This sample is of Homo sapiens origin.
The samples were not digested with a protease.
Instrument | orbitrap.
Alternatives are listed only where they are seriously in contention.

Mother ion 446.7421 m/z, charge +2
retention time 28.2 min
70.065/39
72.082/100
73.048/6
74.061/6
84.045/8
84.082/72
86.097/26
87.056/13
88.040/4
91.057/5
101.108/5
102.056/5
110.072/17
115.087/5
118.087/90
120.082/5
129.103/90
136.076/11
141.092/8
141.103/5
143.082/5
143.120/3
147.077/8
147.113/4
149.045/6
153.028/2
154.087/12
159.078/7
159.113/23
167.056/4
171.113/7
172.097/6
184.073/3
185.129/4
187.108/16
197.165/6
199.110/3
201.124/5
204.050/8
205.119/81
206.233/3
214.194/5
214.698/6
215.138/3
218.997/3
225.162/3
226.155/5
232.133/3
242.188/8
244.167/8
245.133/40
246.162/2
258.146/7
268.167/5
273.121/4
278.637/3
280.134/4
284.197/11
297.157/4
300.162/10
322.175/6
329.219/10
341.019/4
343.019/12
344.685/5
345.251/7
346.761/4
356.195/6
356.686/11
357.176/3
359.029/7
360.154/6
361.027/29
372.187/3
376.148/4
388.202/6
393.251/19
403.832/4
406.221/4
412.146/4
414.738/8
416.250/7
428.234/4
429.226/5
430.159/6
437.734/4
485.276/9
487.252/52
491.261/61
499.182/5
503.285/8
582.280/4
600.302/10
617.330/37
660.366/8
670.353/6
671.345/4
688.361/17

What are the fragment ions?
{"y1": 118.087, "y2": 205.119, "b2": 242.188, "b3": 329.219, "b4": 416.250, "b5": 503.285, "b6": 617.330, "b7": 688.361, "b7^2": 344.685, "b8^2": 388.202, "y2-18": 187.108, "y3-18": 258.146, "y4-18": 372.187, "b2-17": 225.162, "b5-18": 485.276, "b6-17": 600.302, "b6-18^2": 300.162, "b7-18": 670.353, "b7-17": 671.345, "a1": 101.108, "a2": 214.194, "a7": 660.366, "p-18^2": 437.734, "int. SNA": 273.121, "int. SSNA": 360.154, "int. SSSN": 376.148, "imm. V": 72.082, "imm. K-17": 84.082, "imm. L/I": 86.097, "imm. N": 87.056}

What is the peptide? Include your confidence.
KLSSSNASV 99%